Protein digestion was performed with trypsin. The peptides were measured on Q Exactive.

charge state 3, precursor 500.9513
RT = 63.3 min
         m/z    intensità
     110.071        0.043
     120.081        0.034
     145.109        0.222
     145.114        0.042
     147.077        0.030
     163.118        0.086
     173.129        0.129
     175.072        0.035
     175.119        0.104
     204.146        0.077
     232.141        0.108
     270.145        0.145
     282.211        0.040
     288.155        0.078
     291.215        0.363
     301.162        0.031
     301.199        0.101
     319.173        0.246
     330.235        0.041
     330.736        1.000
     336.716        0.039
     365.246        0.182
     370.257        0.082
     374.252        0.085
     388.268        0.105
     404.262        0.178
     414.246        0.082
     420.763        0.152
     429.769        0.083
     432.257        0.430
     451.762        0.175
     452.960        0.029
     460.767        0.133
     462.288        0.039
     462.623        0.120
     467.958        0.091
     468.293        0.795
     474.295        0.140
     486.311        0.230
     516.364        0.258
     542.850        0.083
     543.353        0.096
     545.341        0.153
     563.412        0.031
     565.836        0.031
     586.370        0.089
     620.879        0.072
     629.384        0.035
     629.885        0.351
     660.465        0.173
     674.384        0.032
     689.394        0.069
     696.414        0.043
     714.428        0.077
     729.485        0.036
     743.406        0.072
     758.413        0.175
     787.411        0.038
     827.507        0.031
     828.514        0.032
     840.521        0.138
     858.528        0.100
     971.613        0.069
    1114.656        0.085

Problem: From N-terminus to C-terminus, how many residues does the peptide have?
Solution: Peptide length = 9 residues.

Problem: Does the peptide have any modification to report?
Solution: Yes, an iTRAQ 4-plex tag on the N-terminus, phosphorylation on S6, an iTRAQ 4-plex tag on K8 and an iTRAQ 4-plex tag on K9.

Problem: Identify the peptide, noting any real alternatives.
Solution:
1. [+144.1021]-SSILES[+79.9663]PK[+144.1021]K[+144.1021] 99%

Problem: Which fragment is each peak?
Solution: 145.109 -> intact tag; 204.146 -> a1; 232.141 -> b1; 282.211 -> y2^2; 291.215 -> y1; 301.162 -> b2-H2O; 319.173 -> b2; 330.736 -> y3^2; 365.246 -> y4-H3PO4^2; 370.257 -> internal PK[+144.1021]; 404.262 -> a3; 414.246 -> b3-H2O; 429.769 -> y5-H3PO4^2; 432.257 -> b3; 468.293 -> parent-H3PO4^3; 486.311 -> y6-H3PO4^2; 542.850 -> y7-H3PO4^2; 543.353 -> y7-H3PO4^2+i; 545.341 -> b4; 563.412 -> y2; 586.370 -> y8-H3PO4^2; 660.465 -> y3; 674.384 -> b5; 729.485 -> y4-H3PO4; 743.406 -> b6-H3PO4; 858.528 -> y5-H3PO4; 971.613 -> y6-H3PO4